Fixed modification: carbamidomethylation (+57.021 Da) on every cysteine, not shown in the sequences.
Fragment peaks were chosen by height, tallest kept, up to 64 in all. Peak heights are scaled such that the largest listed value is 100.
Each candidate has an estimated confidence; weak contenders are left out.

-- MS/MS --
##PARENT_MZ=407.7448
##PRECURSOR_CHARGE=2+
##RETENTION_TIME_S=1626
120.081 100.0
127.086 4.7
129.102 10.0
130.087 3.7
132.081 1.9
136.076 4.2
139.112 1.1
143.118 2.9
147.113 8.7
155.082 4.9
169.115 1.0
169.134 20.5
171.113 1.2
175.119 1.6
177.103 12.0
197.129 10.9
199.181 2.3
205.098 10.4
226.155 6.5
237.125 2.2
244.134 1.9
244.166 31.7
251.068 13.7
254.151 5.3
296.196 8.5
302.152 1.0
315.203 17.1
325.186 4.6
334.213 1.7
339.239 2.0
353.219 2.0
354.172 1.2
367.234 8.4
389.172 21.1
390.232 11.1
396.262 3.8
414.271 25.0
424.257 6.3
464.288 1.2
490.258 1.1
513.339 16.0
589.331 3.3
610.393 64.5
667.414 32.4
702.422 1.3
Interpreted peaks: 147.113 = y1, 244.166 = y2, 315.203 = y3, 414.271 = y4, 513.339 = y5, 610.393 = y6, 667.414 = y7, 334.213 = y7^2, 205.098 = b2, 302.152 = b3, 129.102 = y1-H2O, 130.087 = y1-NH3, 226.155 = y2-H2O, 396.262 = y4-H2O, 177.103 = a2, 127.086 = GP-CO internal, 143.118 = VA-CO internal, 155.082 = GP internal, 169.134 = PV-CO internal, 171.113 = VA internal, 197.129 = PV internal, 254.151 = GPV internal, 296.196 = PVV internal, 353.219 = GPVV internal, 367.234 = PVVA internal, 464.288 = PVVAP internal, 120.081 = F immonium
Matches: {"FGPVVAPK": "secure"}
Explained intensity: 84%
Protein match: Zyxin (ZYX, Q15942)
Location: 26-33
Species: Homo sapiens
Order not fixed by the main ion series: none

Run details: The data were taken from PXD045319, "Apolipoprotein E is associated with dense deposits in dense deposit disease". The sample was prepared from Homo sapiens. Conditions of this sample: material: laser-microdissected glomeruli (FFPE kidney biopsy). Protein digestion was performed with trypsin.